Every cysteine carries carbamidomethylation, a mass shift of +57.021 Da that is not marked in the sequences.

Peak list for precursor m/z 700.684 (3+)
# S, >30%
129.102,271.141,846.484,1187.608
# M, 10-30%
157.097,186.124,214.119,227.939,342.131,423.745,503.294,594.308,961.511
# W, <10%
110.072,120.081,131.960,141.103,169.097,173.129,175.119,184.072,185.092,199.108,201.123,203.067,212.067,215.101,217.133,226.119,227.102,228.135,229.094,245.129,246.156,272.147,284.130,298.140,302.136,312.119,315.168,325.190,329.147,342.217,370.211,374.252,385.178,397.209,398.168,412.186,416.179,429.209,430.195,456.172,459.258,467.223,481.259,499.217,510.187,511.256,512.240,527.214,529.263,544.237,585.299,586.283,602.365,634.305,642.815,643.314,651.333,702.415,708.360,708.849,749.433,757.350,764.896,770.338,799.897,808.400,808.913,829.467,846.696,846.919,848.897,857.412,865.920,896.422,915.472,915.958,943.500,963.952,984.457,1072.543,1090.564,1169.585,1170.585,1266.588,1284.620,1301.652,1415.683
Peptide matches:
1) GVNVDSLNNPEDPFVEKAR - very high, 99%
Chemical formula: C90H142N26O32 | Share of listed intensity explained: 82% | Precursor neutral mass: 2099.030 Da | Peptide ends: one end was not made by the enzyme
Fragment annotation: 120.081 -> immonium F, 129.102 -> a2, 157.097 -> b2, 173.129 -> int(SL-CO), 175.119 -> y1, 186.124 -> int(VN-CO), 199.108 -> int(PE-CO), 201.123 -> int(SL), 203.067 -> int(DS), 214.119 -> int(VN), 215.101 -> int(VD), 217.133 -> int(PF-CO), 227.102 -> int(PE), 228.135 -> int(LN), 229.094 -> int(NN), 245.129 -> int(PF), 246.156 -> y2, 271.141 -> b3, 302.136 -> int(VDS), 315.168 -> int(SLN), 329.147 -> int(NVD), 342.131 -> int(PED), 342.217 -> a4, 370.211 -> b4, 374.252 -> y3, 416.179 -> int(NVDS), 423.745 -> y7++, 429.209 -> int(SLNN), 430.195 -> int(DSLN), 456.172 -> int(NPED), 467.223 -> b5-H2O, 481.259 -> y8++, 503.294 -> y4, 585.299 -> y10-H2O++, 594.308 -> y10++, 602.365 -> y5, 642.815 -> y11-NH3++, 643.314 -> y11-NH3++ 13C, 651.333 -> y11++, 708.360 -> y12++, 749.433 -> y6, 764.896 -> y13++, 799.897 -> y14-NH3++, 808.400 -> y14++, 829.467 -> y7-NH3, 846.484 -> y7, 857.412 -> y15-NH3++, 865.920 -> y15++, 896.422 -> b9-NH3, 943.500 -> y8-H2O, 961.511 -> y8, 963.952 -> y17-NH3++, 1072.543 -> y9-H2O, 1090.564 -> y9, 1169.585 -> y10-H2O, 1170.585 -> y10-NH3, 1187.608 -> y10, 1284.620 -> y11-NH3, 1301.652 -> y11, 1415.683 -> y12

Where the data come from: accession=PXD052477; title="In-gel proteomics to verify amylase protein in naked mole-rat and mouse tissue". Organisms in this study: Mus musculus and Heterocephalus glaber. Recorded for this sample: extract: in-gel tryptic digest. Enzyme used for proteolysis: trypsin. Instrument = Orbitrap Exploris 480; fragmentation = HCD.